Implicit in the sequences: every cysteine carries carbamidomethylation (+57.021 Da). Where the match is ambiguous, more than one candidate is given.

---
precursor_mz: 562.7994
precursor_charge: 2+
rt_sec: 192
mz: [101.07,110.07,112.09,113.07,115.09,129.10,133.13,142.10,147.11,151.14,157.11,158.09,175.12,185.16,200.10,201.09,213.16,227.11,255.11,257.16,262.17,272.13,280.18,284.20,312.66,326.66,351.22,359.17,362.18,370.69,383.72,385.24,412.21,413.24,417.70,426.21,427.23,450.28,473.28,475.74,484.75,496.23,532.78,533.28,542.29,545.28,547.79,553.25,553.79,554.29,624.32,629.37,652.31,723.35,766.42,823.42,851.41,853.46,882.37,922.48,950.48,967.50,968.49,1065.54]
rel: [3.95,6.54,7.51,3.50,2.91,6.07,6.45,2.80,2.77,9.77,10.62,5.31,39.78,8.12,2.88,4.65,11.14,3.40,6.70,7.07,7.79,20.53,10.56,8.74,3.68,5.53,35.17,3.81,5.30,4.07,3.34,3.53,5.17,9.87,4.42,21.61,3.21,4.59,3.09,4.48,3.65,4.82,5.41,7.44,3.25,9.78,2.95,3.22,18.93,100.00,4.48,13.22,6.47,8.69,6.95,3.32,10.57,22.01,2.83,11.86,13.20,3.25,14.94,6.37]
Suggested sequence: RDSHGVAQVR (99%)
Elemental formula: C45H77N19O15
Calculated monoisotopic mass: 1123.5847 Da
Precursor mass error: -0.4 ppm
Backbone bonds with an ion: 9 of 9
Source protein: Small ribosomal subunit protein uS15 (RPS13, P62277)
Taxon: Homo sapiens
Measured neutral mass: 1123.584 Da
Order not shown by the fragments: none
Fragment matches: {"Q immonium": 101.07, "H immonium": 110.07, "R-NH3 immonium": 112.09, "y1-H2O": 157.11, "y1-NH3": 158.09, "y1": 175.12, "internal AQ": 200.10, "b2-NH3": 255.11, "y2-NH3": 257.16, "b2": 272.13, "b6(2+)": 326.66, "b3": 359.17, "b7(2+)": 362.18, "y7(2+)": 383.72, "b8-NH3(2+)": 417.70, "b8(2+)": 426.21, "y8(2+)": 427.23, "y4": 473.28, "b9(2+)": 475.74, "y9(2+)": 484.75, "b4": 496.23, "b5": 553.25, "prec-H2O(2+)": 553.79, "prec-NH3(2+)": 554.29, "a6": 624.32, "y6": 629.37, "b6": 652.31, "b7": 723.35, "y7": 766.42, "a8": 823.42, "b8": 851.41, "y8": 853.46, "a9": 922.48, "b9": 950.48, "y9": 968.49}

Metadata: Organism(s): Homo sapiens. Conditions of this sample: extract: whole proteome; method: triplex SILAC (light/medium/heavy), basic reversed-phase fractionation, Q Exactive; silac mix: light lenalidomide 1 uM, medium lenalidomide 10 uM, heavy DMSO; fraction: 08. Precursors were fragmented using HCD.